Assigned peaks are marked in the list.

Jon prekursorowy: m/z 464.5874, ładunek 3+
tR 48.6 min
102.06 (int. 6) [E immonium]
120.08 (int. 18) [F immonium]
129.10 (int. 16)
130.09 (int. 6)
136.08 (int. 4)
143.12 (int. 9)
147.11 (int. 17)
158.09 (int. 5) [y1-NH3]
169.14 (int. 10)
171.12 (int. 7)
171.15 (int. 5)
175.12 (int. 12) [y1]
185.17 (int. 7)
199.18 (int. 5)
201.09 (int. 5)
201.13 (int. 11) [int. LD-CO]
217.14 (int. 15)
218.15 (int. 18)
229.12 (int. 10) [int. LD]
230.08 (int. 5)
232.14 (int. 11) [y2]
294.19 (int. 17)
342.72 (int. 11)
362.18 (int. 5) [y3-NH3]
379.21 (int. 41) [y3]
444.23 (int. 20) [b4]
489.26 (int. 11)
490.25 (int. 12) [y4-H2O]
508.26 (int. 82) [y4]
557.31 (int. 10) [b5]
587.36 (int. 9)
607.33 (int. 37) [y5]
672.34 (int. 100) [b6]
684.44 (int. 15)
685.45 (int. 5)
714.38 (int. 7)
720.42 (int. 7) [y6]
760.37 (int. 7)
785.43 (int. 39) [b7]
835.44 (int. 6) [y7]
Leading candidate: RGETLDLVEFGR (confidence 0.99)
Mass error: +14.3 ppm
Matched intensity: 67%
From protein: Ribosomal RNA small subunit methyltransferase A (rsmA, A0A2R8A3H1)
Position in protein: 274-285
Organism: Carnobacterium divergens
Neutral mass: 1390.740 Da

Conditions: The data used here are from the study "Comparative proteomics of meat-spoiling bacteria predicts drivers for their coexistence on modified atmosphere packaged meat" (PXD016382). Experimental condition: material: bacterial cells; medium: meat simulation medium; time: exponential growth phase. The digestion used trypsin. Fragmentation: HCD; instrument: Q Exactive HF-X.